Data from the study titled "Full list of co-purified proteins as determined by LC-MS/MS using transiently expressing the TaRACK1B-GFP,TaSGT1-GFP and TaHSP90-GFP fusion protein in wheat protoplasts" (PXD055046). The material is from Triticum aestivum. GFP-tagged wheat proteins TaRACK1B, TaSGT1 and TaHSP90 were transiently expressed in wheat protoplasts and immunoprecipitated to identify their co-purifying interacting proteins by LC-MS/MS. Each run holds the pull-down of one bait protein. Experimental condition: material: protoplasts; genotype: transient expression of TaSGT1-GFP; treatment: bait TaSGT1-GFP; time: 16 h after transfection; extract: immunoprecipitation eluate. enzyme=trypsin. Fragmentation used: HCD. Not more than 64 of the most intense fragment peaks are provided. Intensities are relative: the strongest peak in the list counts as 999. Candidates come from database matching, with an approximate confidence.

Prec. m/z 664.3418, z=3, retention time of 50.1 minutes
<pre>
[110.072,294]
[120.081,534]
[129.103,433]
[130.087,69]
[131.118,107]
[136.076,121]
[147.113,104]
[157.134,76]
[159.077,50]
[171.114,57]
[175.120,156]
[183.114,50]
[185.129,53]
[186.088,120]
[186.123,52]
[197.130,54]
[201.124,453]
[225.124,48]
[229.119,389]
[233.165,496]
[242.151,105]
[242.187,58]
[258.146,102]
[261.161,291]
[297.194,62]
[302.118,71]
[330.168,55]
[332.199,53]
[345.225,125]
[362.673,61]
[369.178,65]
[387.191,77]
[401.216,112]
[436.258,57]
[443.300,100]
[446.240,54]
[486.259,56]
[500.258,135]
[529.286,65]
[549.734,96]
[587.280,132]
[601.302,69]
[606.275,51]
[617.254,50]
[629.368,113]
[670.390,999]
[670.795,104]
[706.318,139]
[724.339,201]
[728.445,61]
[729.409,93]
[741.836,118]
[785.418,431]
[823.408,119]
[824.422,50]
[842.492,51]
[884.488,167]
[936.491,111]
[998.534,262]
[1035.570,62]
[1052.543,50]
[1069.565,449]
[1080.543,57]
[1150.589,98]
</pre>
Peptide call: IQEELDIDVLVHGEPER
Match confidence: toss-up, 50%
Next best: LQEELDIDVLVHGEPER (toss-up, 50%)
I/L variants: identical fragment masses.
Neutral mass: 1990.004 Da
Ions assigned (top candidate):
<pre>
[110.072,294] <immonium H>
[120.081,534] <none>
[129.103,433] <none>
[130.087,69] <none>
[131.118,107] <none>
[136.076,121] <none>
[147.113,104] <none>
[157.134,76] <none>
[159.077,50] <none>
[171.114,57] <none>
[175.120,156] <y1>
[183.114,50] <none>
[185.129,53] <none>
[186.088,120] <none>
[186.123,52] <none>
[197.130,54] <none>
[201.124,453] <none>
[225.124,48] <b2-NH3>
[229.119,389] <none>
[233.165,496] <none>
[242.151,105] <b2>
[242.187,58] <none>
[258.146,102] <none>
[261.161,291] <none>
[297.194,62] <none>
[302.118,71] <none>
[330.168,55] <none>
[332.199,53] <none>
[345.225,125] <none>
[362.673,61] <y6++>
[369.178,65] <none>
[387.191,77] <none>
[401.216,112] <y3>
[436.258,57] <none>
[443.300,100] <none>
[446.240,54] <none>
[486.259,56] <none>
[500.258,135] <none>
[529.286,65] <none>
[549.734,96] <none>
[587.280,132] <y5>
[601.302,69] <none>
[606.275,51] <none>
[617.254,50] <none>
[629.368,113] <none>
[670.390,999] <none>
[670.795,104] <none>
[706.318,139] <none>
[724.339,201] <y6>
[728.445,61] <none>
[729.409,93] <none>
[741.836,118] <none>
[785.418,431] <none>
[823.408,119] <y7>
[824.422,50] <none>
[842.492,51] <none>
[884.488,167] <none>
[936.491,111] <y8>
[998.534,262] <none>
[1035.570,62] <y9>
[1052.543,50] <none>
[1069.565,449] <none>
[1080.543,57] <none>
[1150.589,98] <y10>
</pre>